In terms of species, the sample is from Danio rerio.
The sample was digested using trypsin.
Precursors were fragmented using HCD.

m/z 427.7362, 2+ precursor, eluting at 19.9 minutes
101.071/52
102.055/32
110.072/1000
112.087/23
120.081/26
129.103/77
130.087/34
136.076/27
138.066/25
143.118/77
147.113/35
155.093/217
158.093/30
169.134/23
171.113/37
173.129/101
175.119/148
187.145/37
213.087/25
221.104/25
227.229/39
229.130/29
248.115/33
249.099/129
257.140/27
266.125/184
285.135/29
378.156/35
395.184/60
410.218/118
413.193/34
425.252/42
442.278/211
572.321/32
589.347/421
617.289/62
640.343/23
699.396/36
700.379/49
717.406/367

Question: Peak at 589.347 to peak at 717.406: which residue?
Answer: The residue matching the gap of 128.059 is glutamine (Q), residue mass 128.059.

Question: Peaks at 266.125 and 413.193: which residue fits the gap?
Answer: Observed difference: 147.068. Matching residue: phenylalanine (F). Residue mass: 147.068.

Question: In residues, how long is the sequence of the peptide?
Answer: 7 residues.

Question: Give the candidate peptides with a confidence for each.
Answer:
  HQFPVAR, probability 0.99

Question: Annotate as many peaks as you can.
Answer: y1 175.119, y4 442.278, y5 589.347, y6 717.406, b2 266.125, b3 413.193, y1-NH3 158.093, y2-NH3 229.130, y4-NH3 425.252, y5-NH3 572.321, y6-NH3 700.379, b2-H2O 248.115, b2-NH3 249.099, b3-H2O 395.184, int. VA-CO 143.118, int. VA 171.113, Q immonium 101.071, H immonium 110.072, R-NH3 immonium 112.087, F immonium 120.081

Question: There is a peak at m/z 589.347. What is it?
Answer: At m/z 589.347: y5, corresponding to the last 5 residues (FPVAR), charge 1+.